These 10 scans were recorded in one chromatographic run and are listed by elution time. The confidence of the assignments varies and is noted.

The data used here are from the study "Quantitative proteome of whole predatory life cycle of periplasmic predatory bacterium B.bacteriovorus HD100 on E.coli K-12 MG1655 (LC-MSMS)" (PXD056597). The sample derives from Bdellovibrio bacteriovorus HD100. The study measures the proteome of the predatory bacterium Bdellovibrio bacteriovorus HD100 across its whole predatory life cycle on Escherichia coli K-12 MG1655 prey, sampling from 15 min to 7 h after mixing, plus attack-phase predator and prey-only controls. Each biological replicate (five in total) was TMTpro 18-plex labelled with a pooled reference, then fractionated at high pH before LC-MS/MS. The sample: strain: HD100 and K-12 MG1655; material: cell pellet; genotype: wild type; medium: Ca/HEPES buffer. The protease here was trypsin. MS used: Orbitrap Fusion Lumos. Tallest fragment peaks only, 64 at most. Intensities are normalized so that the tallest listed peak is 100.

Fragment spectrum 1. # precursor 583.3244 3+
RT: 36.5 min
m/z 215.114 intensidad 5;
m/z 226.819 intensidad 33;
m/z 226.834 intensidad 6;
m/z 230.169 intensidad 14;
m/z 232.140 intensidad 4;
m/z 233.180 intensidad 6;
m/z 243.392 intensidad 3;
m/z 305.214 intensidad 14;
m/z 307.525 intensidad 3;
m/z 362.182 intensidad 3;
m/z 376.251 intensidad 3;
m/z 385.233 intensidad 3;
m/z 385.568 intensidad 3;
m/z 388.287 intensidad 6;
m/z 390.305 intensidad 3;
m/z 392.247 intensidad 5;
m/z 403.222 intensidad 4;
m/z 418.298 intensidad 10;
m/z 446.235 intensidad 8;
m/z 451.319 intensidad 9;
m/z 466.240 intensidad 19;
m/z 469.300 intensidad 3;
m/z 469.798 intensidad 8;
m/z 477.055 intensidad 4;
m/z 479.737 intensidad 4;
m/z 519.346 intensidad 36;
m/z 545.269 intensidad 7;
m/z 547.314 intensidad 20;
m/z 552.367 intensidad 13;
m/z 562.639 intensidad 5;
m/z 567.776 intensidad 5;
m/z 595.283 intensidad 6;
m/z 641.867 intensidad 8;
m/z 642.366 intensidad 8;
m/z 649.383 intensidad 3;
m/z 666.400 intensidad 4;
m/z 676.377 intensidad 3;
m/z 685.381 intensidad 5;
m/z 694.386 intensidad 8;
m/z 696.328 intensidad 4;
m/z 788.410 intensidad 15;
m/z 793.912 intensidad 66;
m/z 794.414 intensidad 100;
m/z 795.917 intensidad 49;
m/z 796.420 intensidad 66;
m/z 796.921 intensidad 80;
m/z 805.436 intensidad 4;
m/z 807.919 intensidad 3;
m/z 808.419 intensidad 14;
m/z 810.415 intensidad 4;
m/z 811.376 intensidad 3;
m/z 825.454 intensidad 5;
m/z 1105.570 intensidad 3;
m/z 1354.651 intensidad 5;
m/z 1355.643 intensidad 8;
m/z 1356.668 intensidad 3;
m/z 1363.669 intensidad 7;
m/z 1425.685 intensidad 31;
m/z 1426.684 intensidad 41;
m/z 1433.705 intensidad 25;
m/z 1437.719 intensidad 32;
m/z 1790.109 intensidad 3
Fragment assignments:
232.140 y2
466.240 y4
595.283 y5
696.328 y6
392.247 b1
469.798 b3^2
641.867 b6^2
685.381 b7^2
215.114 y2-17
362.182 y3-17
676.377 b7-18^2
305.214 intact tag
642.366 b6^2 M+1
Best hit: (tmtpro)-SNK(tmtpro)NTESFGR
ID confidence: 0.90

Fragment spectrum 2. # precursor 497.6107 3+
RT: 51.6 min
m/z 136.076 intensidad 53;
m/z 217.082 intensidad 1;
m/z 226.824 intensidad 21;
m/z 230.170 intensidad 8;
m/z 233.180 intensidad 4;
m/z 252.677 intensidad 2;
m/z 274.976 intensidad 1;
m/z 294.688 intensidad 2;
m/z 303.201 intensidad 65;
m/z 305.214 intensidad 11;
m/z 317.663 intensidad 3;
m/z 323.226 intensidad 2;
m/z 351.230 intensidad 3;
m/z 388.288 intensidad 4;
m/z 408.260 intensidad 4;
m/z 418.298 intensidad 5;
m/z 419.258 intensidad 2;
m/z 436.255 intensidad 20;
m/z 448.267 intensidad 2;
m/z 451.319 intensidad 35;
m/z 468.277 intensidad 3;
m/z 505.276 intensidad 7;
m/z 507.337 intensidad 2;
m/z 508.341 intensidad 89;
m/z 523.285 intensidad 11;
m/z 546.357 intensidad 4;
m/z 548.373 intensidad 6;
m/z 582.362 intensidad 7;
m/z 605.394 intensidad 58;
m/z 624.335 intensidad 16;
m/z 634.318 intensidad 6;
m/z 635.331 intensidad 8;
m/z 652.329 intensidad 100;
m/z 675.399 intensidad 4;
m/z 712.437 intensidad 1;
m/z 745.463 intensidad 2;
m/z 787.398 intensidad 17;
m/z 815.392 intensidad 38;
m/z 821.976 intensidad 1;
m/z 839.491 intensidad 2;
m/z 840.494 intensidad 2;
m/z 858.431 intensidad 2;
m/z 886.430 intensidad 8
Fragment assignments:
451.319 y1
508.341 y2
605.394 y3
303.201 y3^2
839.491 y5
436.255 b1
523.285 b2
652.329 b3
815.392 b4
886.430 b5
294.688 y3-17^2
505.276 b2-18
634.318 b3-18
408.260 a1
624.335 a3
787.398 a4
858.431 a5
217.082 int. SE
136.076 imm(Y)
305.214 intact tag
840.494 y5 M+1
Best hit: (tmtpro)-MSEYAPGK(tmtpro)
ID confidence: 0.99

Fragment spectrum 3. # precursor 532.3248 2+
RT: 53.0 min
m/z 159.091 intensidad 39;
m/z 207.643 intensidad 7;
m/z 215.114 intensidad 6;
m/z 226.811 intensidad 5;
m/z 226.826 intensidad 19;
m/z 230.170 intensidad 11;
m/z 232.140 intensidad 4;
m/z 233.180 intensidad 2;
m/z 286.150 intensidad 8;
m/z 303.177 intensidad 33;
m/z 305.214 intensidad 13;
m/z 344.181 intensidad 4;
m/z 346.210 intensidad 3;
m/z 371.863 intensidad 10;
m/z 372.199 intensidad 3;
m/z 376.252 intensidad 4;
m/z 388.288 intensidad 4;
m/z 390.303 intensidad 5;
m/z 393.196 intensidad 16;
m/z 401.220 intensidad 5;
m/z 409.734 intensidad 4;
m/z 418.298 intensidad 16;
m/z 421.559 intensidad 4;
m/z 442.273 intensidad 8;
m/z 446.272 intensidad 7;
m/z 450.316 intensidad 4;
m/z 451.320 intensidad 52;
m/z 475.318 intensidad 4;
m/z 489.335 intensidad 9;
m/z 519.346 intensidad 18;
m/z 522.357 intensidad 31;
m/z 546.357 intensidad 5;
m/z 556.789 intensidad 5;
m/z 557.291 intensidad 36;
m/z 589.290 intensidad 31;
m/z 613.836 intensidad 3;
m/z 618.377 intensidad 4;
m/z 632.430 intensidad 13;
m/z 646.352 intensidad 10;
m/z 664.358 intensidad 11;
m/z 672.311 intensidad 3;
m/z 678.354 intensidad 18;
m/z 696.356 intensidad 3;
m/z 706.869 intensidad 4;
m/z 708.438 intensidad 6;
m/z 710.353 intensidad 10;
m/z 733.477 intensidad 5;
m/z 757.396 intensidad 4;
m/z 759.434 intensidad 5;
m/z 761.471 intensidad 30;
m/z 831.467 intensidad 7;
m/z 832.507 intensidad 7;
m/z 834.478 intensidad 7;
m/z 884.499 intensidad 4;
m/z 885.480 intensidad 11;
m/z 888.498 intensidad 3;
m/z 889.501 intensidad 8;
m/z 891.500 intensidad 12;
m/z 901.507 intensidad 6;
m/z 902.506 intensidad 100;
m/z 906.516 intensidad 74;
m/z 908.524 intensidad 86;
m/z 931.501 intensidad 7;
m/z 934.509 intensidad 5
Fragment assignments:
232.140 y2
303.177 y3
646.352 y6
418.298 b1
519.346 b2
632.430 b3
761.471 b4
832.507 b5
215.114 y2-17
286.150 y3-17
390.303 a1
733.477 a4
305.214 intact tag
Best hit: (tmtpro)-LTLEAGR
ID confidence: 0.95

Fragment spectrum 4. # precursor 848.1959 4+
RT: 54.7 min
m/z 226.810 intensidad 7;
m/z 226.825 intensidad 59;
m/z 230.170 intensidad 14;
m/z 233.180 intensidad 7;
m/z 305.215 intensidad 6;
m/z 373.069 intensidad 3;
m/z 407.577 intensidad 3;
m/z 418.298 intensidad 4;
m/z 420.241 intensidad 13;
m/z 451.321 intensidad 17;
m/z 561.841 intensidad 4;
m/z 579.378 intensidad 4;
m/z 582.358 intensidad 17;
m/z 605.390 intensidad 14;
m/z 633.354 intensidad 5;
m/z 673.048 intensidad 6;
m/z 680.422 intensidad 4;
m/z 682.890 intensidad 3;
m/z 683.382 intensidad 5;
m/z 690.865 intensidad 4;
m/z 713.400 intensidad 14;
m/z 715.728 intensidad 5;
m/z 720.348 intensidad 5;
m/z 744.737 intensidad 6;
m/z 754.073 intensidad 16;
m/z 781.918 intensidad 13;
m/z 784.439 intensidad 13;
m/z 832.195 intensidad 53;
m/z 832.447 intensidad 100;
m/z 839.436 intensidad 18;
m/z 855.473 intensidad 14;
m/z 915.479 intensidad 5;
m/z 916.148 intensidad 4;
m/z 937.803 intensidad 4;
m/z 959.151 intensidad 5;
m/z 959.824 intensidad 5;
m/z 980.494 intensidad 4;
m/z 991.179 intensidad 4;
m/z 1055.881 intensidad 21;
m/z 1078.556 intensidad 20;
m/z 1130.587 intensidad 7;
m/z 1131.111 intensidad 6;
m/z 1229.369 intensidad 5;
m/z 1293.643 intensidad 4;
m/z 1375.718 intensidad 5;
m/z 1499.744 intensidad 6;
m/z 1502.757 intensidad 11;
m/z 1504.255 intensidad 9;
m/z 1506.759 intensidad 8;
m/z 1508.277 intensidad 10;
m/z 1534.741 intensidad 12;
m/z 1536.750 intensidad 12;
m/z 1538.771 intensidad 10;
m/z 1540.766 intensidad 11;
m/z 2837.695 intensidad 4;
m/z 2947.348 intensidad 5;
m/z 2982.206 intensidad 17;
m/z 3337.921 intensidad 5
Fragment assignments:
451.321 y1
582.358 y2
713.400 y3
784.439 y4
855.473 y5
420.241 b1
633.354 b4
561.841 b6^2
683.382 b8^2
715.728 b12^3
754.073 b13^3
980.494 b19^3
832.195 precursor-64^4
1130.587 precursor^3
305.215 intact tag
832.447 precursor-64^4 M+1
Best hit: (tmtpro)-DAAAGK(tmtpro)NEMSK(tmtpro)EDM(ox)QAAMMK(tmtpro)
ID confidence: 0.50
Could also be: (tmtpro)-DAAAGK(tmtpro)NEM(ox)SK(tmtpro)EDMQAAMMK(tmtpro) (0.50)
Localization is not certain.

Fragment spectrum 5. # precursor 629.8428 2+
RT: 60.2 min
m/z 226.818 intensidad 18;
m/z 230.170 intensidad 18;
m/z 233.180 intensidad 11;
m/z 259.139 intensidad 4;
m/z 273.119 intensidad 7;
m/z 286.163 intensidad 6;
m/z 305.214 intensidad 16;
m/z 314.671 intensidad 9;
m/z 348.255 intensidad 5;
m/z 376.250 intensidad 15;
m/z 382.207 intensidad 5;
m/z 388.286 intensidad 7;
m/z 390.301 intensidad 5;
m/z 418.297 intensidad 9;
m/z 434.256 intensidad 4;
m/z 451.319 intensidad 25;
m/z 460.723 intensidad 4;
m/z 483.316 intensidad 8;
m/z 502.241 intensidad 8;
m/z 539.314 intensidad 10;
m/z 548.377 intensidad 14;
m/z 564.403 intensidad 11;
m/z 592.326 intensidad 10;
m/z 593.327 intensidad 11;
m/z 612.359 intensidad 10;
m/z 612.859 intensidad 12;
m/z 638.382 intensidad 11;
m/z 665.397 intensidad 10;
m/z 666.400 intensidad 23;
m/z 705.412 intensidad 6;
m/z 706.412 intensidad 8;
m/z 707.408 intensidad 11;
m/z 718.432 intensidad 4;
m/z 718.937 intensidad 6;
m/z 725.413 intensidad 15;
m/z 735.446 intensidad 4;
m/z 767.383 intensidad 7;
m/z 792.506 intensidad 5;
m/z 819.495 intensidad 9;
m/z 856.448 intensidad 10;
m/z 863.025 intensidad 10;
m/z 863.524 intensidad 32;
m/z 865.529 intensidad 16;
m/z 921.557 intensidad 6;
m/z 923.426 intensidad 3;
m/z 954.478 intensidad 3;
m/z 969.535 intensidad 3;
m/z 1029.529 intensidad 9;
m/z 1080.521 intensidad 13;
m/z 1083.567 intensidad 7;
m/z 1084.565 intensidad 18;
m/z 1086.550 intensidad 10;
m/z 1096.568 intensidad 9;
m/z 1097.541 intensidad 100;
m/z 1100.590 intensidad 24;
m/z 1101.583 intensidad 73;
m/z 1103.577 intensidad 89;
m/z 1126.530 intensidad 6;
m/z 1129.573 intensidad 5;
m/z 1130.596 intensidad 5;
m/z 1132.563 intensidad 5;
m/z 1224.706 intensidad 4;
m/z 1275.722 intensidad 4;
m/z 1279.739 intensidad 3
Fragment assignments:
376.250 b1
539.314 b2
638.382 b3
725.413 b4
856.448 b5
969.535 b6
1084.565 b7
273.119 y2-17
707.408 b4-18
348.255 a1
305.214 intact tag
Best hit: (tmtpro)-AYVSMIDR
ID confidence: 0.90

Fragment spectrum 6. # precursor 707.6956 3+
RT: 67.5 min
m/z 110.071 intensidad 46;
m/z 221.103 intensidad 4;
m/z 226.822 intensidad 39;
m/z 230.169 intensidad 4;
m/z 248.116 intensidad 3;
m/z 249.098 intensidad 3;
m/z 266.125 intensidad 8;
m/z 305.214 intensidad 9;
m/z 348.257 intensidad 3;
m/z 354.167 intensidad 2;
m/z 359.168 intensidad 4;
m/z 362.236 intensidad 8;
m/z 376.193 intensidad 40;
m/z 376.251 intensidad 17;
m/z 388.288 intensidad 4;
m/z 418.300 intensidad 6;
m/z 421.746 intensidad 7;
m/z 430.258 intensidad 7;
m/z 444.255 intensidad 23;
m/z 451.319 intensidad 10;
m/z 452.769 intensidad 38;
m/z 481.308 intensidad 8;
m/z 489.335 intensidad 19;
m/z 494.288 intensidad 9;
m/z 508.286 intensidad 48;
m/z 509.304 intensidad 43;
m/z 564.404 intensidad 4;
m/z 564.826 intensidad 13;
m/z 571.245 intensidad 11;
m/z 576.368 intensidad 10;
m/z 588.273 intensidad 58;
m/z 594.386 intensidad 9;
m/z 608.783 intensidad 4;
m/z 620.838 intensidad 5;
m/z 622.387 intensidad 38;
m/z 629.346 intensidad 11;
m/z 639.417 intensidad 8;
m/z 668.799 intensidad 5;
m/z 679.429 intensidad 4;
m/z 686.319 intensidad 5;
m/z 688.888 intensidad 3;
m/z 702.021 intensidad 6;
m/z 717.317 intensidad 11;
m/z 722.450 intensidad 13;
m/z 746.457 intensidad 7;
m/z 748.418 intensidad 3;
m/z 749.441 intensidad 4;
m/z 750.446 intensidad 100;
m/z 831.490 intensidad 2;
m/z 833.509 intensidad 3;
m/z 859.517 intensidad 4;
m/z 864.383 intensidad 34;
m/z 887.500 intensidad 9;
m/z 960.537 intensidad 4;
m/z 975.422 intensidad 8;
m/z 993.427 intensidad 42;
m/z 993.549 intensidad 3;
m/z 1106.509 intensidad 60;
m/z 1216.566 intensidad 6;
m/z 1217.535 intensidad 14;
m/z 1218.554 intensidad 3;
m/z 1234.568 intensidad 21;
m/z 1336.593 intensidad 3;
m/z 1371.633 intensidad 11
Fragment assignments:
376.193 y3
588.273 y5
717.317 y6
864.383 y7
993.427 y8
1106.509 y9
1234.568 y10
1371.633 y11
686.319 y11^2
362.236 b1
509.304 b2
622.387 b3
750.446 b4
887.500 b5
444.255 b5^2
508.286 b6^2
564.826 b7^2
629.346 b8^2
571.245 y5-17
975.422 y8-18
1216.566 y10-18
1217.535 y10-17
608.783 y10-18^2
620.838 b8-17^2
481.308 a2
594.386 a3
722.450 a4
702.021 precursor-17^3
266.125 int. QH
110.071 imm(H)
305.214 intact tag
Best hit: (tmtpro)-GFLQHQLEFEPDNSR
ID confidence: 0.99

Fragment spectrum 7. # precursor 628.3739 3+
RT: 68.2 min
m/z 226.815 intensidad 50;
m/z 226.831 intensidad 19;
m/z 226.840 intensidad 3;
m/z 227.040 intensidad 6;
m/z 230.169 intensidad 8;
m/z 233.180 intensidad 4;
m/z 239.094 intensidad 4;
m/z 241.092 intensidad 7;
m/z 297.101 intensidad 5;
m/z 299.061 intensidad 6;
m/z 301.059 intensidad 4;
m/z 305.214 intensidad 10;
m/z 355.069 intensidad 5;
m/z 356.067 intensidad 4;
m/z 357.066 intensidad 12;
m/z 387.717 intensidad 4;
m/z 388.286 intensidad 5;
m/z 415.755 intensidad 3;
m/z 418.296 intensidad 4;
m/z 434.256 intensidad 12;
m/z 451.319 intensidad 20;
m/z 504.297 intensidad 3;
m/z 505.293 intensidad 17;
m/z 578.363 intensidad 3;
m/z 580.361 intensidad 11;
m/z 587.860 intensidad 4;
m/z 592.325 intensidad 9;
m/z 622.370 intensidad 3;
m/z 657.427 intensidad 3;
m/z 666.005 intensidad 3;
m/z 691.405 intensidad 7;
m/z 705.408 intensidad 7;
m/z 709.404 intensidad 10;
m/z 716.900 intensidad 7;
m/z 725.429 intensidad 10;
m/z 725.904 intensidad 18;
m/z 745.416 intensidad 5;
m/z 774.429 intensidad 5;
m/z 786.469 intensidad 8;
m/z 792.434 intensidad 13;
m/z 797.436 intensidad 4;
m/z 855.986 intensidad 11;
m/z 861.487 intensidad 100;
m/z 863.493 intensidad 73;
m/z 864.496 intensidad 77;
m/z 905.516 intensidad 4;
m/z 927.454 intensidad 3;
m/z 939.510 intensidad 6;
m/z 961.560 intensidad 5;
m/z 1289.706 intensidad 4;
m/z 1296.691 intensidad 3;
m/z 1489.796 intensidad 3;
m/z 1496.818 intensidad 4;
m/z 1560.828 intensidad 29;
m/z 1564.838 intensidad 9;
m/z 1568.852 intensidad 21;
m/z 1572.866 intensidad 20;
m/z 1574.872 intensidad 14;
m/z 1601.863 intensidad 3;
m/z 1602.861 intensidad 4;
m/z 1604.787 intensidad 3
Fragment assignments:
451.319 y1
580.361 y2
709.404 y3
725.429 y10^2
434.256 b1
592.325 b3
705.408 b4
792.434 b5
905.516 b6
587.860 b8^2
716.900 b10^2
961.560 y5-17
774.429 b5-18
622.370 precursor-18^3
305.214 intact tag
Best hit: (tmtpro)-ESALSILREEK(tmtpro)
ID confidence: 0.98

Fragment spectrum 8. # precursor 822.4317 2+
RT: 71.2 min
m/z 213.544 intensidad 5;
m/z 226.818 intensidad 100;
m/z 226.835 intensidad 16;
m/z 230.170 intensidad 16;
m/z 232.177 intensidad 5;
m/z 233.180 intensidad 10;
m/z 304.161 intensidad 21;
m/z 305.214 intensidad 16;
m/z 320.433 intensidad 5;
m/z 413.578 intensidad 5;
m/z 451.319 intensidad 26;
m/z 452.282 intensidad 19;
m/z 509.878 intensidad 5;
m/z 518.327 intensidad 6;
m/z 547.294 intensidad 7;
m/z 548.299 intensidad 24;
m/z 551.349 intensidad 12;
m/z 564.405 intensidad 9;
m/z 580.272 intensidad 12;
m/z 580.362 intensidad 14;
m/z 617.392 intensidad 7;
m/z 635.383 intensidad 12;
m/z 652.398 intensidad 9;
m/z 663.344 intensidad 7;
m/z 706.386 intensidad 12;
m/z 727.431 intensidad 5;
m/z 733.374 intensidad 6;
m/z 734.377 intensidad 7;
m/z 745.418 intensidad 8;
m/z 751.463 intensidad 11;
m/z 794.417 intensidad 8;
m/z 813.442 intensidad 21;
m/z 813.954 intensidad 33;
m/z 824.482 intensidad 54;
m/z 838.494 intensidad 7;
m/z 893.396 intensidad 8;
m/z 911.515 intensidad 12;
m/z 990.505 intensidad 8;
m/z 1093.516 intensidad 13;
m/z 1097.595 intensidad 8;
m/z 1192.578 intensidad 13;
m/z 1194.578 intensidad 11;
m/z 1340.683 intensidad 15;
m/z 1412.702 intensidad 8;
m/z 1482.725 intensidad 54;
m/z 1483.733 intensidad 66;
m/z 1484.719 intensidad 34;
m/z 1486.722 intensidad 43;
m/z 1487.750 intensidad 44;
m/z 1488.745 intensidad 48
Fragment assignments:
304.161 y2
580.272 y4
893.396 y7
1093.516 y9
1192.578 y10
452.282 b1
551.349 b2
652.398 b3
751.463 b4
838.494 b5
1340.683 b9
305.214 intact tag
Best hit: (tmtpro)-FVTVSPEFEER
ID confidence: 0.99

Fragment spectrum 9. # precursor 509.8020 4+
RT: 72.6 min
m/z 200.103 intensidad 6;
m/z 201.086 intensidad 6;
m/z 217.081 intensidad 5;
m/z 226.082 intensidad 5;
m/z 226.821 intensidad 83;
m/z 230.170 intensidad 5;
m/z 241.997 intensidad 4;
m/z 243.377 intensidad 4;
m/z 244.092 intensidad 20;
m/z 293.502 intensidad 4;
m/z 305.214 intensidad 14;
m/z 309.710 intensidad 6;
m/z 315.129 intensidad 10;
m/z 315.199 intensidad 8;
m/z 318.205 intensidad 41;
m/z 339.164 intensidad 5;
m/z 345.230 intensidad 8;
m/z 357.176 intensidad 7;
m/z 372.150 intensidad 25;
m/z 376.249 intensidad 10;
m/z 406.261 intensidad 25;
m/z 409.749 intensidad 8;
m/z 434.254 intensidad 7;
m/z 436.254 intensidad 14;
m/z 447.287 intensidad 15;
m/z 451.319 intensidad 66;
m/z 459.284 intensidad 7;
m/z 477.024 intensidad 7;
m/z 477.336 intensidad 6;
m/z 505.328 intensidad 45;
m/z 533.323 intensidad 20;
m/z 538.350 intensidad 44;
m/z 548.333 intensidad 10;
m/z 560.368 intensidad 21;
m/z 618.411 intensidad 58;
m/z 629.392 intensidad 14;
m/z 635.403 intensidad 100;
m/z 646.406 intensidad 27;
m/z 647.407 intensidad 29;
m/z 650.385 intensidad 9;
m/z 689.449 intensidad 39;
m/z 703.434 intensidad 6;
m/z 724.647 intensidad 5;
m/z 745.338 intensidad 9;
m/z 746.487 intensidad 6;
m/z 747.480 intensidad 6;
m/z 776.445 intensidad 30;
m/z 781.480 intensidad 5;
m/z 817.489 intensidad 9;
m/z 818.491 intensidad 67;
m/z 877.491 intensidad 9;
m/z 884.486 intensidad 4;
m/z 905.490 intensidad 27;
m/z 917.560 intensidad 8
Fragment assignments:
451.319 y1
538.350 y2
635.403 y3
318.205 y3^2
406.261 b1
505.328 b2
618.411 b3
689.449 b4
818.491 b5
917.560 b6
477.336 a2
200.103 int. AQ
201.086 int. AE
244.092 int. QD
315.129 int. AQD
357.176 int. QDI
372.150 int. GAQD
305.214 intact tag
Best hit: (tmtpro)-TVLAEVGAQDIPSK(tmtpro)
ID confidence: 0.99

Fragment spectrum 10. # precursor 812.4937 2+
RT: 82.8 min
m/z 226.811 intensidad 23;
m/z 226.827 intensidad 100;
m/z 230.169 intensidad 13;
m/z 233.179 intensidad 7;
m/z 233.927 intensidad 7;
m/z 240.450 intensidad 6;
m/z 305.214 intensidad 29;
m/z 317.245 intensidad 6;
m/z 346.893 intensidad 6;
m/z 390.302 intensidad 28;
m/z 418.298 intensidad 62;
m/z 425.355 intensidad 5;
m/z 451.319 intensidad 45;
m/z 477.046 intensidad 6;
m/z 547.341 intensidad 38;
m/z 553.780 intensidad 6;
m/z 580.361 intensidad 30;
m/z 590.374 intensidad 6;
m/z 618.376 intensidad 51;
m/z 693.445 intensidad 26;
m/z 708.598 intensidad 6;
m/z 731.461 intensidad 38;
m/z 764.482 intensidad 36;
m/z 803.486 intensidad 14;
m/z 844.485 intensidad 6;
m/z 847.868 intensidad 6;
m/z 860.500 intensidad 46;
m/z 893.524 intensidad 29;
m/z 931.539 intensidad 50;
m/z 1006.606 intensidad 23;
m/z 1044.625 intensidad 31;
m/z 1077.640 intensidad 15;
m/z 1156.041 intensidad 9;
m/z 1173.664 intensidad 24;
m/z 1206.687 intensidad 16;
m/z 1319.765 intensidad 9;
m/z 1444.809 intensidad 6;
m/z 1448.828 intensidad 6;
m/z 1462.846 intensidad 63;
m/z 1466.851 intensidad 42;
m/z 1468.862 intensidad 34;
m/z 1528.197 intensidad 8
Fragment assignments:
451.319 y1
580.361 y2
693.445 y3
764.482 y4
893.524 y5
1006.606 y6
1077.640 y7
1206.687 y8
418.298 b1
547.341 b2
618.376 b3
731.461 b4
860.500 b5
931.539 b6
1044.625 b7
1173.664 b8
390.302 a1
803.486 precursor-18^2
305.214 intact tag
Best hit: (tmtpro)-IEALEALEK(tmtpro)
ID confidence: 0.99